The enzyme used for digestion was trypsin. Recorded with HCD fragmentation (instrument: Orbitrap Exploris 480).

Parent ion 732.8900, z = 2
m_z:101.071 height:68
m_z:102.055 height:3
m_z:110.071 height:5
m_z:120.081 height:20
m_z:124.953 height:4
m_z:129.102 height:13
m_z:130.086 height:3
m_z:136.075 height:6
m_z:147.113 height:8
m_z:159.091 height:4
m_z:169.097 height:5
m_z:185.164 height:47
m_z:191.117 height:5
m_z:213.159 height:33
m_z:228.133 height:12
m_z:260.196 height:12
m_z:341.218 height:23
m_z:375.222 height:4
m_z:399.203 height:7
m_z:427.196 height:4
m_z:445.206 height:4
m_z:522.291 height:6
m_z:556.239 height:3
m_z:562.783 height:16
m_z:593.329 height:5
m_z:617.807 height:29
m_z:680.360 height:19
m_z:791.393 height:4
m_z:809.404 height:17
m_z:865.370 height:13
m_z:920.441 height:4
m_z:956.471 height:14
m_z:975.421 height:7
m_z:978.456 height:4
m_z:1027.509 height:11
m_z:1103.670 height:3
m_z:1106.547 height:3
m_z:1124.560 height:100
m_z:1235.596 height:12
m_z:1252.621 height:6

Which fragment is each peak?
mz,ion
1124.560,y10+
101.071,imm. Q
185.164,a2+
213.159,b2+
617.807,y11-H2O++
341.218,b3+
120.081,imm. F
680.360,y6+
809.404,y7+
562.783,y10++
956.471,y8+
129.102,y1-H2O+
260.196,y2+
1235.596,y11-NH3+
228.133,internal VQ
1027.509,y9+
147.113,y1+
1252.621,y11+
522.291,y4+
169.097,internal PA
593.329,y5+
445.206,internal PAFE
375.222,y3+
791.393,y7-H2O+
130.086,y1-NH3+
1106.547,y10-H2O+
102.055,imm. E

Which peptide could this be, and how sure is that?
IVQPAFESAFDLK
Conf.: confident, 99%
Runners-up: none close

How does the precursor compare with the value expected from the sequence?
Computed m/z 732.8903, giving -0.4 ppm error.

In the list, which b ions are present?
b2 and b3.

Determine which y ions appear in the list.
y1, y2, y3, y4, y5, y6, y7, y8, y9, y10 and y11.

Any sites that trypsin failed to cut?
Missed sites: 0.